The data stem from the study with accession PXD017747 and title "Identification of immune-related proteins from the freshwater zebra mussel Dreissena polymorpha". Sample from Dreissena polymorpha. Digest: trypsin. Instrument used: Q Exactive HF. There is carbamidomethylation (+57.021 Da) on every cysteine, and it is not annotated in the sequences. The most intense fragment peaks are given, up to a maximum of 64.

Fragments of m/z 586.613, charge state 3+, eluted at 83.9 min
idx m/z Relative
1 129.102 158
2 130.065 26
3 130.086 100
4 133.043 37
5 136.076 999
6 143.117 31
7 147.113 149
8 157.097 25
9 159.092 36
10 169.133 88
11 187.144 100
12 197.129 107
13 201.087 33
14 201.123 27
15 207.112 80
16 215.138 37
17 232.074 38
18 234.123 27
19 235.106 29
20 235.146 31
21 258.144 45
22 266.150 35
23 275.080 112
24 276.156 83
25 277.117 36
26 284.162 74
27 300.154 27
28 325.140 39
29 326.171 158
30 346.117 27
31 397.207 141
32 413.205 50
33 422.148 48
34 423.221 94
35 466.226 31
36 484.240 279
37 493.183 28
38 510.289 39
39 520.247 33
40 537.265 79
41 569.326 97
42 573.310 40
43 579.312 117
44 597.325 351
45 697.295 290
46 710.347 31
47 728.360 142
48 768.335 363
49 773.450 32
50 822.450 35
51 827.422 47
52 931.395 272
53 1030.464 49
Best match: PVEKLMEYACNFEK
ID confidence: secure, 99%
Close rivals: none
Modifications: only the fixed ones; Molecular formula: C78H120N18O24S2; Explained intensity: 64%; Backbone bonds with an ion: 9 of 13; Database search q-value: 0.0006; Protein: NTR domain-containing protein (DPMN_186243, A0A9D4I807); Taxon: Dreissena polymorpha
Peak labels:
* 129.102 = y1-H2O
* 130.086 = y1-NH3
* 133.043 = immonium C(cam)
* 136.076 = immonium Y
* 147.113 = y1
* 169.133 = a2
* 197.129 = b2
* 207.112 = int YA-CO
* 232.074 = int AC
* 235.106 = int YA
* 258.144 = y2-H2O
* 275.080 = int CN
* 276.156 = y2
* 277.117 = int FE
* 326.171 = b3
* 346.117 = int ACN
* 422.148 = int CNF
* 423.221 = y3
* 493.183 = int ACNF
* 520.247 = y4-NH3
* 537.265 = y4
* 697.295 = y5
* 768.335 = y6
* 827.422 = b7
* 931.395 = y7